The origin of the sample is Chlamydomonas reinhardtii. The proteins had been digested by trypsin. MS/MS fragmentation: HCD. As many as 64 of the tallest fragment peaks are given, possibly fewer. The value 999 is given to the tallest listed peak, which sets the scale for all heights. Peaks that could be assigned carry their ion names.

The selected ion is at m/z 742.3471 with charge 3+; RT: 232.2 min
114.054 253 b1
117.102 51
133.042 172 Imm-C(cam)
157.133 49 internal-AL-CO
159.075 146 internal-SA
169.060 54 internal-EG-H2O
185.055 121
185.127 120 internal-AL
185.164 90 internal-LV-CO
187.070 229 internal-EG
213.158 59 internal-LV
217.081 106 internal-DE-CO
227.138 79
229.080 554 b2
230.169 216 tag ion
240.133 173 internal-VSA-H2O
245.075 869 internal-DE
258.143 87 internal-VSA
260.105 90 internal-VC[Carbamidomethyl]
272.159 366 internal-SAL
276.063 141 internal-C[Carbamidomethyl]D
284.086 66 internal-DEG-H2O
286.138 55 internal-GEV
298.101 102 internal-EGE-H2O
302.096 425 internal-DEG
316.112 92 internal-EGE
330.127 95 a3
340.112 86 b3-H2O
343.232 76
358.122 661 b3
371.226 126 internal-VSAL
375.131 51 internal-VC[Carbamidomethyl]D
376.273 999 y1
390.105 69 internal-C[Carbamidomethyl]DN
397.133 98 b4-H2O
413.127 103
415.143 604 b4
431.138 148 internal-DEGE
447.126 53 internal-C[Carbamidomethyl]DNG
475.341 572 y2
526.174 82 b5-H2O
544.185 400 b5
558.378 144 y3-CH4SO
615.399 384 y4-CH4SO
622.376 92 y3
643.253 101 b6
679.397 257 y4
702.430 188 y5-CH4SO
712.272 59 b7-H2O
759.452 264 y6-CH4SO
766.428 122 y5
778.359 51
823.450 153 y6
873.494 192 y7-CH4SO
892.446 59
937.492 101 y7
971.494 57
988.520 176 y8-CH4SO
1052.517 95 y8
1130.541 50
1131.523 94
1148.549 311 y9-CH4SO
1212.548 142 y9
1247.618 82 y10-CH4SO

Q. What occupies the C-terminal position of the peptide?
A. K (lysine).

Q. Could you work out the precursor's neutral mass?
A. Neutral mass = 3 × (m/z − 1.00728) = 2224.019 Da.

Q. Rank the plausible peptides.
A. [Acetyl]-ADEGEVSALVC[Carbamidomethyl]DNGSGM[Oxidation]VK[TMT6plex] - almost certain